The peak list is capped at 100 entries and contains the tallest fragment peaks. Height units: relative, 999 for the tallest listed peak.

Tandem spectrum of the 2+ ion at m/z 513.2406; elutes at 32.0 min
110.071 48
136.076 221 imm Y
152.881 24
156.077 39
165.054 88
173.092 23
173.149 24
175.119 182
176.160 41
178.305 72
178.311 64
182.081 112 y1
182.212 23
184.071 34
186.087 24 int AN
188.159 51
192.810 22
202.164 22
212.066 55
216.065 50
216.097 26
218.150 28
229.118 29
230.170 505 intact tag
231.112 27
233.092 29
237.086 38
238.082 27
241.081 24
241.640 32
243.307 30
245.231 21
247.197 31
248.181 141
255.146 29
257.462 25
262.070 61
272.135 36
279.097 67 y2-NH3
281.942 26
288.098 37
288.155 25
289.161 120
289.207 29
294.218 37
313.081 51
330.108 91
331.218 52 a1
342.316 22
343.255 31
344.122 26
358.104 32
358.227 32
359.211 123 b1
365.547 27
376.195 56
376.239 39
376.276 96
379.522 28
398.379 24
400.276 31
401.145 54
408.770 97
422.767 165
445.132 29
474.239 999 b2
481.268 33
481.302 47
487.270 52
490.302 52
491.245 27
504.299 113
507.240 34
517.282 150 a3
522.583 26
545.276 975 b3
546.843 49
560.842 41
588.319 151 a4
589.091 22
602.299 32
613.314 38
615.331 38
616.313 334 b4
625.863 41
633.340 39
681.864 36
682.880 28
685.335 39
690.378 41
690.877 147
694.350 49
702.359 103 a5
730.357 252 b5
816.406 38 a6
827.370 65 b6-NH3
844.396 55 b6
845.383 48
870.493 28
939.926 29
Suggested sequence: (+229.16)-EDAANNY
P(correct): 95%
Close rivals: none
Modified residues: a TMT 6/10/11-plex tag on the N-terminus | Calculated monoisotopic mass: 1024.4664 Da | Error: +0.2 ppm | Intensity explained: 52% | Bond coverage: 6 of 6 | Cleavage: one end was not made by the enzyme

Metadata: This sample is of Mus musculus origin. The sample: material: jejunal tissue. Protease used: trypsin. The mass spectrometer used was Orbitrap Fusion Lumos, with HCD as the fragmentation method.